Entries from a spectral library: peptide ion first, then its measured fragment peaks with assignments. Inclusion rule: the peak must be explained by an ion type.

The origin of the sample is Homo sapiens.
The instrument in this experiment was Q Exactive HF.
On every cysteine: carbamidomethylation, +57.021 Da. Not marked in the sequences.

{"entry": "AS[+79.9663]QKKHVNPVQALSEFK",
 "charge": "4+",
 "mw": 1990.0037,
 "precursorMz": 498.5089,
 "msms": [[101.0713, 327, "Q immonium"], [110.0717, 202, "H immonium"], [120.0809, 288, "F immonium"], [129.1023, 413, "y1-H2O"], [147.1127, 208, "y1"], [214.1167, 142, "int. VN"], [294.1805, 348, "y2"], [438.2445, 1000, "b8-H3PO4++"], [486.7714, 636, "b9-H3PO4++"], [492.2405, 171, "y4-H2O"], [510.2546, 689, "y4"], [536.3051, 469, "b10-H3PO4++"], [600.3352, 170, "b11-H3PO4++"], [623.3372, 266, "y5"], [694.3776, 345, "y6"], [805.4131, 377, "y7-NH3"]]}
Confidence: 99%